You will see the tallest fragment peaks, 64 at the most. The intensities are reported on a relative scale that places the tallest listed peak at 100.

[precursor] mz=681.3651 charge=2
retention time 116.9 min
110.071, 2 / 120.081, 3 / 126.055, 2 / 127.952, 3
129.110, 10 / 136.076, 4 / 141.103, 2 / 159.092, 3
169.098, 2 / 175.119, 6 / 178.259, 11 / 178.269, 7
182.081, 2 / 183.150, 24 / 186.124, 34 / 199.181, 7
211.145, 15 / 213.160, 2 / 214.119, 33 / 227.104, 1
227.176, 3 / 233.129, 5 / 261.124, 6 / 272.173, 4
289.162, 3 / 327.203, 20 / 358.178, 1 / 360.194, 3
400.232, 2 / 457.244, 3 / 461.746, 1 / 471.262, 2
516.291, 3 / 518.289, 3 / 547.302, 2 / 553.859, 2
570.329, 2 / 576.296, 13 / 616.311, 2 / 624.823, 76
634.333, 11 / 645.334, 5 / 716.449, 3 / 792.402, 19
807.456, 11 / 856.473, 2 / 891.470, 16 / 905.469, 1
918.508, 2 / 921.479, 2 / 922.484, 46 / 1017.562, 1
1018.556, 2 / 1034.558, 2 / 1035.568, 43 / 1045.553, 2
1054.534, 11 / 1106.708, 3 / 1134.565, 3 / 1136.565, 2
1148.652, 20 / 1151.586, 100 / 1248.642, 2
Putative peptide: LPPYVFEQVNR (99%)
Chemical formula: C64H96N16O17
Measured neutral mass: 1360.716 Da
Order not shown by the fragments: Q8-V9
Peak labels: {"175.12": "y1", "289.16": "y2", "516.29": "y4", "645.33": "y5", "792.40": "y6", "891.47": "y7", "1054.53": "y8", "1151.59": "y9", "576.30": "y9^2", "1248.64": "y10", "624.82": "y10^2", "211.15": "b2", "471.26": "b4", "570.33": "b5", "1134.57": "y9-17", "616.31": "y10-17^2", "183.15": "a2", "186.12": "internal-VN-28", "214.12": "internal-VN", "233.13": "internal-PY-28", "261.12": "internal-PY", "358.18": "internal-PPY", "360.19": "internal-PYV", "457.24": "internal-PPYV", "120.08": "Imm-F", "136.08": "Imm-Y"}

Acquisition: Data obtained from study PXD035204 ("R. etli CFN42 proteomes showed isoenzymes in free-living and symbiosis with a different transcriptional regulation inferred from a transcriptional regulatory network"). Species: Rhizobium etli CFN 42. Experimental condition: strain: CFN42; material: free-living cells; setting: free-living culture; time: 6 h growth; medium: minimal medium with ammonium chloride and succinate. Proteins were cut into peptides with trypsin. These are HCD spectra acquired on LTQ.